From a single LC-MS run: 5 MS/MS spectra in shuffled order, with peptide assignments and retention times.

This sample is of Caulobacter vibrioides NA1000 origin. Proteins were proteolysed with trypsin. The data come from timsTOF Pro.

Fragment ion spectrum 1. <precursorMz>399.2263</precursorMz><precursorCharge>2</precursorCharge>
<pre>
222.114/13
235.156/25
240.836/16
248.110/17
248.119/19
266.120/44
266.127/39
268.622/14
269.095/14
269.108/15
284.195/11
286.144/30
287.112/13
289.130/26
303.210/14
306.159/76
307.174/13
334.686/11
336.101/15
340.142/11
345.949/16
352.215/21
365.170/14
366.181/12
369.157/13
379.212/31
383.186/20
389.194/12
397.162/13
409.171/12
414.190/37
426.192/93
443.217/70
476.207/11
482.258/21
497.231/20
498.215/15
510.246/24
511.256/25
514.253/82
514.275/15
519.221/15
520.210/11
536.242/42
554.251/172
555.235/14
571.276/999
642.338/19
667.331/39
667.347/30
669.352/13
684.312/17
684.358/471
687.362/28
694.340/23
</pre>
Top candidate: ILGAHMR (confidence 99%)
What each peak is:
<pre>
222.114/13 <n/a>
235.156/25 <n/a>
240.836/16 <n/a>
248.110/17 <n/a>
248.119/19 <n/a>
266.120/44 <n/a>
266.127/39 <n/a>
268.622/14 <n/a>
269.095/14 <n/a>
269.108/15 <HM internal>
284.195/11 <b3+>
286.144/30 <y5++>
287.112/13 <n/a>
289.130/26 <y2-NH3+>
303.210/14 <n/a>
306.159/76 <y2+>
307.174/13 <n/a>
334.686/11 <n/a>
336.101/15 <n/a>
340.142/11 <AHM internal>
345.949/16 <n/a>
352.215/21 <n/a>
365.170/14 <n/a>
366.181/12 <n/a>
369.157/13 <n/a>
379.212/31 <n/a>
383.186/20 <n/a>
389.194/12 <n/a>
397.162/13 <GAHM internal>
409.171/12 <n/a>
414.190/37 <n/a>
426.192/93 <y3-NH3+>
443.217/70 <y3+>
476.207/11 <n/a>
482.258/21 <n/a>
497.231/20 <y4-NH3+>
498.215/15 <n/a>
510.246/24 <n/a>
511.256/25 <n/a>
514.253/82 <y4+>
514.275/15 <n/a>
519.221/15 <n/a>
520.210/11 <n/a>
536.242/42 <n/a>
554.251/172 <y5-NH3+>
555.235/14 <n/a>
571.276/999 <y5+>
642.338/19 <n/a>
667.331/39 <y6-NH3+>
667.347/30 <n/a>
669.352/13 <n/a>
684.312/17 <n/a>
684.358/471 <y6+>
687.362/28 <n/a>
694.340/23 <n/a>
</pre>
Eluted at 14.8 min

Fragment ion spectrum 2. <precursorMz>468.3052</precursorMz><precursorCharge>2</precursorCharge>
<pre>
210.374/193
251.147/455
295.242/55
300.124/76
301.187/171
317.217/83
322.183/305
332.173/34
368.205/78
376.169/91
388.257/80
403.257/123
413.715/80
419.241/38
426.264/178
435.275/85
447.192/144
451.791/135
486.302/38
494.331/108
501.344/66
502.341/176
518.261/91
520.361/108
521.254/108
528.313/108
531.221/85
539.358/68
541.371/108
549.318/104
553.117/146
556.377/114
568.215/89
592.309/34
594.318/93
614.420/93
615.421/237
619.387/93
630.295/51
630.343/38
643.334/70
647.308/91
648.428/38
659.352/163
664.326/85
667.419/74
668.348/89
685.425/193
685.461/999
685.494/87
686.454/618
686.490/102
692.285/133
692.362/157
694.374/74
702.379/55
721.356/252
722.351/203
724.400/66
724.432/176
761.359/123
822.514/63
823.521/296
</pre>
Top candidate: LHAIIAGLK (confidence 99%)
What each peak is:
<pre>
210.374/193 <n/a>
251.147/455 <b2+>
295.242/55 <n/a>
300.124/76 <n/a>
301.187/171 <n/a>
317.217/83 <y3+>
322.183/305 <b3+>
332.173/34 <n/a>
368.205/78 <n/a>
376.169/91 <n/a>
388.257/80 <y4+>
403.257/123 <y8-NH3++>
413.715/80 <n/a>
419.241/38 <n/a>
426.264/178 <n/a>
435.275/85 <b4+>
447.192/144 <n/a>
451.791/135 <n/a>
486.302/38 <n/a>
494.331/108 <n/a>
501.344/66 <y5+>
502.341/176 <n/a>
518.261/91 <n/a>
520.361/108 <n/a>
521.254/108 <n/a>
528.313/108 <n/a>
531.221/85 <n/a>
539.358/68 <n/a>
541.371/108 <n/a>
549.318/104 <n/a>
553.117/146 <n/a>
556.377/114 <n/a>
568.215/89 <n/a>
592.309/34 <n/a>
594.318/93 <n/a>
614.420/93 <y6+>
615.421/237 <n/a>
619.387/93 <b6+>
630.295/51 <n/a>
630.343/38 <n/a>
643.334/70 <n/a>
647.308/91 <n/a>
648.428/38 <n/a>
659.352/163 <n/a>
664.326/85 <n/a>
667.419/74 <n/a>
668.348/89 <n/a>
685.425/193 <n/a>
685.461/999 <y7+>
685.494/87 <n/a>
686.454/618 <n/a>
686.490/102 <n/a>
692.285/133 <n/a>
692.362/157 <n/a>
694.374/74 <n/a>
702.379/55 <n/a>
721.356/252 <n/a>
722.351/203 <n/a>
724.400/66 <n/a>
724.432/176 <n/a>
761.359/123 <n/a>
822.514/63 <y8+>
823.521/296 <n/a>
</pre>
Eluted at 28.8 min

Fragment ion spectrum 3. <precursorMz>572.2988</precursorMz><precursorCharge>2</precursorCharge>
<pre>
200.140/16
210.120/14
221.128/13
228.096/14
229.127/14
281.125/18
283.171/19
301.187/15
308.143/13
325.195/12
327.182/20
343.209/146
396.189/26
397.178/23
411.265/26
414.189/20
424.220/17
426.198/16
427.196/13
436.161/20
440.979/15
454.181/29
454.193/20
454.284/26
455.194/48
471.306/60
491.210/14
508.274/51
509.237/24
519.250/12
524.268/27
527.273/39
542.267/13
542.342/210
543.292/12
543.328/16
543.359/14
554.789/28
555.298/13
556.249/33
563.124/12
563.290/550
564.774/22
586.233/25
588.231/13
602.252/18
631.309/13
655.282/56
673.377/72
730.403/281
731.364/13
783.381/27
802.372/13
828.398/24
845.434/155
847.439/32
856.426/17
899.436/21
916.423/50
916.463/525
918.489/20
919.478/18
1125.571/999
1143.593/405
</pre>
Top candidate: QVADGMAKPAR (confidence 99%)
What each peak is:
<pre>
200.140/16 <a2+>
210.120/14 <b2-H2O+>
221.128/13 <n/a>
228.096/14 <n/a>
229.127/14 <y2-NH3+>
281.125/18 <n/a>
283.171/19 <n/a>
301.187/15 <n/a>
308.143/13 <n/a>
325.195/12 <n/a>
327.182/20 <n/a>
343.209/146 <y3+>
396.189/26 <b4-H2O+>
397.178/23 <b4-NH3+>
411.265/26 <n/a>
414.189/20 <n/a>
424.220/17 <n/a>
426.198/16 <n/a>
427.196/13 <n/a>
436.161/20 <n/a>
440.979/15 <n/a>
454.181/29 <n/a>
454.193/20 <b5-NH3+>
454.284/26 <y4-NH3+>
455.194/48 <n/a>
471.306/60 <y4+>
491.210/14 <n/a>
508.274/51 <y10++>
509.237/24 <n/a>
519.250/12 <n/a>
524.268/27 <n/a>
527.273/39 <n/a>
542.267/13 <n/a>
542.342/210 <y5+>
543.292/12 <n/a>
543.328/16 <n/a>
543.359/14 <n/a>
554.789/28 <n/a>
555.298/13 <n/a>
556.249/33 <n/a>
563.124/12 <n/a>
563.290/550 <p-H2O++>
564.774/22 <n/a>
586.233/25 <n/a>
588.231/13 <n/a>
602.252/18 <b6+>
631.309/13 <n/a>
655.282/56 <b7-H2O+>
673.377/72 <y6+>
730.403/281 <y7+>
731.364/13 <n/a>
783.381/27 <b8-H2O+>
802.372/13 <n/a>
828.398/24 <y8-NH3+>
845.434/155 <y8+>
847.439/32 <n/a>
856.426/17 <n/a>
899.436/21 <y9-NH3+>
916.423/50 <n/a>
916.463/525 <y9+>
918.489/20 <n/a>
919.478/18 <n/a>
1125.571/999 <n/a>
1143.593/405 <p+>
</pre>
Eluted at 11.4 min

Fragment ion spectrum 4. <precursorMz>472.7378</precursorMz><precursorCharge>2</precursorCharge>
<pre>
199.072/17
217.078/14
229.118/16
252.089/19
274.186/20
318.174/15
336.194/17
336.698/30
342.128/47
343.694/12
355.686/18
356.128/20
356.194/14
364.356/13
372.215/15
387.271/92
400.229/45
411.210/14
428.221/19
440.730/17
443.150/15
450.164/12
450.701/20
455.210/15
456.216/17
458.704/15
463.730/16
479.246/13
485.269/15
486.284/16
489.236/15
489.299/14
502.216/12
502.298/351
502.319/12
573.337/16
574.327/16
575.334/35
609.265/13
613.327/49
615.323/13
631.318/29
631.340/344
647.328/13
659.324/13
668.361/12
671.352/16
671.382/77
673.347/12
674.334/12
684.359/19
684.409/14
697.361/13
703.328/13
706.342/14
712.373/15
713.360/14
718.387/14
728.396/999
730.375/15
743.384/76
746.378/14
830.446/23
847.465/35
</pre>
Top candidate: DTPEDLVR (confidence 99%)
What each peak is:
<pre>
199.072/17 <b2-H2O+>
217.078/14 <b2+>
229.118/16 <DL internal>
252.089/19 <n/a>
274.186/20 <y2+>
318.174/15 <n/a>
336.194/17 <n/a>
336.698/30 <n/a>
342.128/47 <PED internal>
343.694/12 <n/a>
355.686/18 <n/a>
356.128/20 <n/a>
356.194/14 <n/a>
364.356/13 <n/a>
372.215/15 <n/a>
387.271/92 <y3+>
400.229/45 <n/a>
411.210/14 <n/a>
428.221/19 <n/a>
440.730/17 <n/a>
443.150/15 <n/a>
450.164/12 <n/a>
450.701/20 <n/a>
455.210/15 <PEDL internal>
456.216/17 <n/a>
458.704/15 <n/a>
463.730/16 <p-H2O++>
479.246/13 <n/a>
485.269/15 <y4-NH3+>
486.284/16 <n/a>
489.236/15 <n/a>
489.299/14 <n/a>
502.216/12 <n/a>
502.298/351 <y4+>
502.319/12 <n/a>
573.337/16 <n/a>
574.327/16 <n/a>
575.334/35 <n/a>
609.265/13 <n/a>
613.327/49 <y5-H2O+>
615.323/13 <n/a>
631.318/29 <n/a>
631.340/344 <y5+>
647.328/13 <n/a>
659.324/13 <n/a>
668.361/12 <n/a>
671.352/16 <n/a>
671.382/77 <n/a>
673.347/12 <n/a>
674.334/12 <n/a>
684.359/19 <n/a>
684.409/14 <n/a>
697.361/13 <n/a>
703.328/13 <n/a>
706.342/14 <n/a>
712.373/15 <n/a>
713.360/14 <n/a>
718.387/14 <n/a>
728.396/999 <y6+>
730.375/15 <n/a>
743.384/76 <n/a>
746.378/14 <n/a>
830.446/23 <n/a>
847.465/35 <n/a>
</pre>
Eluted at 24.1 min

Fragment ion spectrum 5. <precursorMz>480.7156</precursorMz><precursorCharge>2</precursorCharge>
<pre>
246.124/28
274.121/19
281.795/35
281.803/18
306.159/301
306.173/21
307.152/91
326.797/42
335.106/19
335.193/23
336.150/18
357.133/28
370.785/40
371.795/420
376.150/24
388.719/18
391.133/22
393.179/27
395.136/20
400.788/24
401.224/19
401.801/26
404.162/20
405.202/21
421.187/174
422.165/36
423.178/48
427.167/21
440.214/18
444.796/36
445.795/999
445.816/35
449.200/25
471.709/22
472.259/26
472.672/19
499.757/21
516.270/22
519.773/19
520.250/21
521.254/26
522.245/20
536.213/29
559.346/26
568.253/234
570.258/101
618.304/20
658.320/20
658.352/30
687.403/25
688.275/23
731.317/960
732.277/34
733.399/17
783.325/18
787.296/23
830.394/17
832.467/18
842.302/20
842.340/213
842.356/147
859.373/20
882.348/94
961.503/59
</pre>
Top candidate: TQYFDMR (confidence 99%)
What each peak is:
<pre>
246.124/28 <n/a>
274.121/19 <n/a>
281.795/35 <n/a>
281.803/18 <n/a>
306.159/301 <y2+>
306.173/21 <n/a>
307.152/91 <n/a>
326.797/42 <n/a>
335.106/19 <n/a>
335.193/23 <n/a>
336.150/18 <n/a>
357.133/28 <n/a>
370.785/40 <n/a>
371.795/420 <n/a>
376.150/24 <b3-NH3+>
388.719/18 <n/a>
391.133/22 <n/a>
393.179/27 <b3+>
395.136/20 <n/a>
400.788/24 <n/a>
401.224/19 <n/a>
401.801/26 <n/a>
404.162/20 <y3-NH3+>
405.202/21 <n/a>
421.187/174 <y3+>
422.165/36 <n/a>
423.178/48 <n/a>
427.167/21 <n/a>
440.214/18 <n/a>
444.796/36 <n/a>
445.795/999 <n/a>
445.816/35 <n/a>
449.200/25 <n/a>
471.709/22 <p-H2O++>
472.259/26 <n/a>
472.672/19 <n/a>
499.757/21 <n/a>
516.270/22 <n/a>
519.773/19 <n/a>
520.250/21 <n/a>
521.254/26 <n/a>
522.245/20 <n/a>
536.213/29 <n/a>
559.346/26 <n/a>
568.253/234 <y4+>
570.258/101 <n/a>
618.304/20 <n/a>
658.320/20 <n/a>
658.352/30 <n/a>
687.403/25 <n/a>
688.275/23 <n/a>
731.317/960 <y5+>
732.277/34 <n/a>
733.399/17 <n/a>
783.325/18 <n/a>
787.296/23 <n/a>
830.394/17 <n/a>
832.467/18 <n/a>
842.302/20 <n/a>
842.340/213 <n/a>
842.356/147 <y6-NH3+>
859.373/20 <y6+>
882.348/94 <n/a>
961.503/59 <n/a>
</pre>
Eluted at 26.4 min